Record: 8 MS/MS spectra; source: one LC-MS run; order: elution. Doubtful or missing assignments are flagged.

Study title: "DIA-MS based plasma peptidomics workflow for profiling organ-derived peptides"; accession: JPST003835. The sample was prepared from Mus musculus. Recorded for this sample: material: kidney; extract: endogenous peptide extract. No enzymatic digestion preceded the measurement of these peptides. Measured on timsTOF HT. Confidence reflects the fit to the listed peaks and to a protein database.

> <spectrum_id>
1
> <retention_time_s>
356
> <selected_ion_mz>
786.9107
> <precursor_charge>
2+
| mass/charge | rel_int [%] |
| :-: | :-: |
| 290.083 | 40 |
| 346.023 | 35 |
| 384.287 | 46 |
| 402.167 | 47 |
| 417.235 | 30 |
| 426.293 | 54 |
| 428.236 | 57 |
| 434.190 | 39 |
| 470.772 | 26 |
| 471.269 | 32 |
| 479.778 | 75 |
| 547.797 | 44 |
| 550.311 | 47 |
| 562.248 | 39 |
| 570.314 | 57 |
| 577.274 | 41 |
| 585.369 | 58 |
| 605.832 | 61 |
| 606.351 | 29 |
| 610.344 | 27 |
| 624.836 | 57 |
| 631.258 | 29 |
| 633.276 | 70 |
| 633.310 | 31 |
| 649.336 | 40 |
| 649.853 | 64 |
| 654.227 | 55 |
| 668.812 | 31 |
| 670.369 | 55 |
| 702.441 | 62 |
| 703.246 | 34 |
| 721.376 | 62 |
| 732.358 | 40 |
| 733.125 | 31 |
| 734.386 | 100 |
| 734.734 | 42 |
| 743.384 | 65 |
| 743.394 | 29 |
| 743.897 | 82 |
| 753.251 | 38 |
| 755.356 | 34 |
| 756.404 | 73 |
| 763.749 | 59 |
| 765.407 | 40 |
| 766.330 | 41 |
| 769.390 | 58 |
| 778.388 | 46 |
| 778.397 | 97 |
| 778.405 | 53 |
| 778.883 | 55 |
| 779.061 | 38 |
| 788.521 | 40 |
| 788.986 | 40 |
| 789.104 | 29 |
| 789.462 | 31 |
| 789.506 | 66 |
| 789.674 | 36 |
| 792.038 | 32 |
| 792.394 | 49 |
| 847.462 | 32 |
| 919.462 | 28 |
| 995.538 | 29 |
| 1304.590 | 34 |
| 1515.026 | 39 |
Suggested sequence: LRRTGQEVAQAQES
Posterior probability: 95%
Other contenders: none
Backbone bonds with an ion: 7 of 13
Explained peaks: y4 (434.190) | y5 (562.248) | y6 (633.276) | y7 (732.358) | b3 (426.293) | b8^2 (470.772) | b10^2 (570.314) | b11^2 (605.832) | b13^2 (734.386) | prec-NH3^2 (778.397)

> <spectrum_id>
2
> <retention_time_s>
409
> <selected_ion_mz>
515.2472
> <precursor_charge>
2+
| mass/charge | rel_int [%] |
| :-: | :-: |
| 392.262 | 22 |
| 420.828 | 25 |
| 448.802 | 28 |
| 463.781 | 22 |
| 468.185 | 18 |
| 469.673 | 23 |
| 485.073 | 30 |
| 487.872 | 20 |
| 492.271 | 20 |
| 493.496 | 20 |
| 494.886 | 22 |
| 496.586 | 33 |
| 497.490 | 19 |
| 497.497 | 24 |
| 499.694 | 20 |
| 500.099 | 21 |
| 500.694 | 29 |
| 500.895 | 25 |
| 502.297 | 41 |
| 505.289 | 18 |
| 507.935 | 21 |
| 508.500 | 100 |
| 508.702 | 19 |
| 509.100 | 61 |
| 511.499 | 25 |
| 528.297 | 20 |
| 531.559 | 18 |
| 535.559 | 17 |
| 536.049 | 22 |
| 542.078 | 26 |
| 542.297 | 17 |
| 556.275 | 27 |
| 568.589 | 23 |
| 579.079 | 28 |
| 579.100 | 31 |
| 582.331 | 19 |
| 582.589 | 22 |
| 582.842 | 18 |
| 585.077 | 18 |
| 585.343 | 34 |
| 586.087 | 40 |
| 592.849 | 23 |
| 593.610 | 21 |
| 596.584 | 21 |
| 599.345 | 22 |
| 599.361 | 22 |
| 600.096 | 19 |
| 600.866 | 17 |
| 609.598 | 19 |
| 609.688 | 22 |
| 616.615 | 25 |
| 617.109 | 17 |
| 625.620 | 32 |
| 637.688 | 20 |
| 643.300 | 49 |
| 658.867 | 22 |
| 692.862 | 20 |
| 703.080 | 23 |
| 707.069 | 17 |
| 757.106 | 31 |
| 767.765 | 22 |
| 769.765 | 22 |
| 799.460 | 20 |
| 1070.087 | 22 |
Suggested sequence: VESASGETLH
Posterior probability: 50%
Other contenders: none
Explained peaks: y5 (556.275) | y6 (643.300)

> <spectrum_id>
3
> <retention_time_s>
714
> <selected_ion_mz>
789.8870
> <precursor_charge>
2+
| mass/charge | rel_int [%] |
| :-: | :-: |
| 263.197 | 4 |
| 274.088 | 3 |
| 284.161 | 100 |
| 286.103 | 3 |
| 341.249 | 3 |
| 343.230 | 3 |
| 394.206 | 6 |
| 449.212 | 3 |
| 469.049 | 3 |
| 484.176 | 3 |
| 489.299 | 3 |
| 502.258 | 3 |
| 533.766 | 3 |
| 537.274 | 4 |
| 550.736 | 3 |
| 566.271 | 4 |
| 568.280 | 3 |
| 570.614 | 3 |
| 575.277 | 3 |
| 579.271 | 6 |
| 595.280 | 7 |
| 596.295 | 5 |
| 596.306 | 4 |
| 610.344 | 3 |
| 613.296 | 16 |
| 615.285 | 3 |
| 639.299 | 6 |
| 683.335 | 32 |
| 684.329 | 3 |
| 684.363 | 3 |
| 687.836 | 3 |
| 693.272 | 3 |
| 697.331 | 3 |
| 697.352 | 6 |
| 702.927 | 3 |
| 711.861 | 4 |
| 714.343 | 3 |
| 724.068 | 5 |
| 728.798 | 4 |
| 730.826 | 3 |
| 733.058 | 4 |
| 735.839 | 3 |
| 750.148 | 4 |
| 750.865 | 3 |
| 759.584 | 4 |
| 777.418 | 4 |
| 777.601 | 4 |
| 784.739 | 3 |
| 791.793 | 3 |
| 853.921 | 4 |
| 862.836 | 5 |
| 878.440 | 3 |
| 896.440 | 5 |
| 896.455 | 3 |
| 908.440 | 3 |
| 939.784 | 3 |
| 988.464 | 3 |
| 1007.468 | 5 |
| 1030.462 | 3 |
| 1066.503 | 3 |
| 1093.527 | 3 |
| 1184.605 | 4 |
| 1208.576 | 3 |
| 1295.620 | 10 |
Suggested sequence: SPPATTQPQGTTQPPA
Posterior probability: 90%
Other contenders: none
Backbone bonds with an ion: 4 of 15
Explained peaks: y3 (284.161) | y9 (896.455) | b7 (683.335) | b9 (908.440) | b11 (1066.503) | b13 (1295.620) | y4-H2O (394.206) | y6-H2O (596.306) | y9-H2O (878.440) | y10-NH3 (1007.468) | y12-H2O (1208.576) | b6-H2O (537.274) | internal PQGTTQ (613.296)

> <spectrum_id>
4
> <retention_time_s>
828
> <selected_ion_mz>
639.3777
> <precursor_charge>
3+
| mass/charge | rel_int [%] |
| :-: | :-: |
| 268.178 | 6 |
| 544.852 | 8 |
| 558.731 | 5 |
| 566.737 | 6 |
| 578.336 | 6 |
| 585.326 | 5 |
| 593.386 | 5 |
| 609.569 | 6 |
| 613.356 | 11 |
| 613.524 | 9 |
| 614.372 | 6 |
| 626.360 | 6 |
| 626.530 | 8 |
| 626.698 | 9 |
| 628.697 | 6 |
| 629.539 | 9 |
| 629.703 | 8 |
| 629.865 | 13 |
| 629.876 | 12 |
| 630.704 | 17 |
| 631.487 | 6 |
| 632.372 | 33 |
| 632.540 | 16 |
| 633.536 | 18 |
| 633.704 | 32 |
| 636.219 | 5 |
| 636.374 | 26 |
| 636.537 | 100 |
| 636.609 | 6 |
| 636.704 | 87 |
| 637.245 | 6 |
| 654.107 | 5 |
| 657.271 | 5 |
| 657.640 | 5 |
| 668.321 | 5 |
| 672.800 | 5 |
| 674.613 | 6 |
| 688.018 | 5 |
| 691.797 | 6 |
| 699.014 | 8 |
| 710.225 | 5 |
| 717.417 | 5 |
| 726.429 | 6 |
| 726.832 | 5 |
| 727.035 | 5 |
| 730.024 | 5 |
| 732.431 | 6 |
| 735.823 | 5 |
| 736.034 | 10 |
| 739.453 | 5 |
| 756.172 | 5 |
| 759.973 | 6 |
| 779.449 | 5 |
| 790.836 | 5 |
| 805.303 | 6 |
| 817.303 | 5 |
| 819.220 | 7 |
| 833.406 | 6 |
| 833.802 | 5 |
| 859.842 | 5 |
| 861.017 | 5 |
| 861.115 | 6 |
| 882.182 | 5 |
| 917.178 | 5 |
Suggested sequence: none found

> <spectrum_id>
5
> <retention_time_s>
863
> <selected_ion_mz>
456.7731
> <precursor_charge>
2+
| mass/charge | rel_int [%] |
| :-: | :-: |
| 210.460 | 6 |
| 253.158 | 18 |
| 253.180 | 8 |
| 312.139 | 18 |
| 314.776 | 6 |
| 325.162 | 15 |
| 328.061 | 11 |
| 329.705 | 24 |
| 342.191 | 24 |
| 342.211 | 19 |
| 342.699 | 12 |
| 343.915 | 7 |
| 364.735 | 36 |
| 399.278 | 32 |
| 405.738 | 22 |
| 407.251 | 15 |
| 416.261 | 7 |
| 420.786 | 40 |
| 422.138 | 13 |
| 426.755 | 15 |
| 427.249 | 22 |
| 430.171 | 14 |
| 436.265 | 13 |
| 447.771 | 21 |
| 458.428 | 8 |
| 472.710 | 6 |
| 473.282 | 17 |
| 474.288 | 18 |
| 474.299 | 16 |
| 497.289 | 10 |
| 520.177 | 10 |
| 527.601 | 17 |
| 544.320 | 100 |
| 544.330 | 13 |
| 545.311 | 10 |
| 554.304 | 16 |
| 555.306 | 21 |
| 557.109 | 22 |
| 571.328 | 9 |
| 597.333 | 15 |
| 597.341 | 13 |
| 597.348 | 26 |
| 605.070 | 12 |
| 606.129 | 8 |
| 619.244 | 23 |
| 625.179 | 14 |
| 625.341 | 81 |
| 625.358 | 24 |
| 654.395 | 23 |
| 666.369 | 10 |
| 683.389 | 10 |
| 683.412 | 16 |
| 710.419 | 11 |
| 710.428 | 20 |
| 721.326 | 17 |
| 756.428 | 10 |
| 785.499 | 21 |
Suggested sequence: [+42.0106]-GLRAGGALR
Posterior probability: 98%
Other contenders: none
Backbone bonds with an ion: 6 of 8
Explained peaks: y4 (416.261) | y5 (473.282) | y6 (544.320) | y8^2 (407.251) | b6 (554.304) | b7 (625.341) | y3-NH3 (342.211) | y7-NH3 (683.389) | a7 (597.348) | prec-H2O^2 (447.771) | internal RAGG (342.191)

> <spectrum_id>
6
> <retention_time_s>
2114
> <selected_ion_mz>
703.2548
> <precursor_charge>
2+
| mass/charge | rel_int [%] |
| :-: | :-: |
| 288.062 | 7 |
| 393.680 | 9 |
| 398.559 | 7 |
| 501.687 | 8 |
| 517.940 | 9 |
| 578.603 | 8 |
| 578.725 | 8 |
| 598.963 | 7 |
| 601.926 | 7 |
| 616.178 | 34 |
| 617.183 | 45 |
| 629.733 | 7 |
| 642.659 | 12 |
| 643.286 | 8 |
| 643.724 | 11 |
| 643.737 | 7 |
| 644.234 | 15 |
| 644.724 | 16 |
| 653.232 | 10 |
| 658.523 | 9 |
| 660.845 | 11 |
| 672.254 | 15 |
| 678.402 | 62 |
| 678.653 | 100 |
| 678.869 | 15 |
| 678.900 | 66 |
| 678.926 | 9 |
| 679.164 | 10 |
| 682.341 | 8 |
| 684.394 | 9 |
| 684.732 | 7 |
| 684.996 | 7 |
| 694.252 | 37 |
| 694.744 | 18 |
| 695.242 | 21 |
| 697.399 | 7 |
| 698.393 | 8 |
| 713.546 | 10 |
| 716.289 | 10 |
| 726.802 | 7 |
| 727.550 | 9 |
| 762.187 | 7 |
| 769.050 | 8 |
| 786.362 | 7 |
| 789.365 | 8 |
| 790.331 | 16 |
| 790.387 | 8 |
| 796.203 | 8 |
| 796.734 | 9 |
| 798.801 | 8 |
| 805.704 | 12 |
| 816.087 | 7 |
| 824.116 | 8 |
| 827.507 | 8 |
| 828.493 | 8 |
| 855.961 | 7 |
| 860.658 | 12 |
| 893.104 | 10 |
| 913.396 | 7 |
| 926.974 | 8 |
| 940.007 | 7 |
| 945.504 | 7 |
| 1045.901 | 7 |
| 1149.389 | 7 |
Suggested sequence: unknown

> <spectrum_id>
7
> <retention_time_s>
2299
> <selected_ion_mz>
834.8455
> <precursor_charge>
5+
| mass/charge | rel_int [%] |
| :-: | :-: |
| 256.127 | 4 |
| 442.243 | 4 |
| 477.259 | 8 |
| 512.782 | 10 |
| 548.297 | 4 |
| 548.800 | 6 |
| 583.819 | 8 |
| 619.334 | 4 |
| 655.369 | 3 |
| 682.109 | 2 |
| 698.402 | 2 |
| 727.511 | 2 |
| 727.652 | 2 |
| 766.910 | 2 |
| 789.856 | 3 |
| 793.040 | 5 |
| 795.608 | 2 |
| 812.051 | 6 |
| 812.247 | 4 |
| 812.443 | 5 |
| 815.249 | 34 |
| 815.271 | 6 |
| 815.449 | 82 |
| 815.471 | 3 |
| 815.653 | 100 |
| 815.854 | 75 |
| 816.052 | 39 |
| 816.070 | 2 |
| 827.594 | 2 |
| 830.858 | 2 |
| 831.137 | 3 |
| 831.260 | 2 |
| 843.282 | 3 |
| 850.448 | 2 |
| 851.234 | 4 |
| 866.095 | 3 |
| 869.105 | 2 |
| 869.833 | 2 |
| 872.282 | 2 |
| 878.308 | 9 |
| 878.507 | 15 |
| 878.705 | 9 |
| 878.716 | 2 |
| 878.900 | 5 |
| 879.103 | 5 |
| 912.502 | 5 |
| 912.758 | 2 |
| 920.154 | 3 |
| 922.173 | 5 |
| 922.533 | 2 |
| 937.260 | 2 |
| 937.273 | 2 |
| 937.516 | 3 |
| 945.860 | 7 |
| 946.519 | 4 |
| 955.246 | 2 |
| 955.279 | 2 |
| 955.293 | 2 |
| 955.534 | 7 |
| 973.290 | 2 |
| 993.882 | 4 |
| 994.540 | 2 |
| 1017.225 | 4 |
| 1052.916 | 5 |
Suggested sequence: not identified

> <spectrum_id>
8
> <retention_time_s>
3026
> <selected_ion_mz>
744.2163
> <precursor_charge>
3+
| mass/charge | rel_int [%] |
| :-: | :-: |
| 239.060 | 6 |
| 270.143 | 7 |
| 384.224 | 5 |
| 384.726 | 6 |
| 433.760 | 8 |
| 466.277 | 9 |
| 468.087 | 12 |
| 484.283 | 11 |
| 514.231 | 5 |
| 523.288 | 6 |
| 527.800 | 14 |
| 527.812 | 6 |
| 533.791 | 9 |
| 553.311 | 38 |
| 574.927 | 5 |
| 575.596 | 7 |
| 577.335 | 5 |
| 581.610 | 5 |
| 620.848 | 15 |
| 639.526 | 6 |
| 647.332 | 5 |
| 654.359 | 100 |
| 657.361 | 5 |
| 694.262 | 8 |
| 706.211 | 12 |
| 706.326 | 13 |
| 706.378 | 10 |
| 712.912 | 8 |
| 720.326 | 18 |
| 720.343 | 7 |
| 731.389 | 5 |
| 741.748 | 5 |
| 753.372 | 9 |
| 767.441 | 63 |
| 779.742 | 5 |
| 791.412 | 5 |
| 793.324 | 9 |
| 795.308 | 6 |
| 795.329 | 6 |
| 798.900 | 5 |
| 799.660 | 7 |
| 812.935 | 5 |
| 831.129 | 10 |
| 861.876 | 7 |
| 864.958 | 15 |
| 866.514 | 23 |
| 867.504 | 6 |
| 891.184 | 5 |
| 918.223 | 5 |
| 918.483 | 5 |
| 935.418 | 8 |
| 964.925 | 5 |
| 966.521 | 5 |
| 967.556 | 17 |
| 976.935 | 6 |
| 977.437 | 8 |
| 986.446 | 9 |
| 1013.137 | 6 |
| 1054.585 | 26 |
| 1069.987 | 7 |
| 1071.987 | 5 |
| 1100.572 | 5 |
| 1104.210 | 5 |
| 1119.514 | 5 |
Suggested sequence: unassigned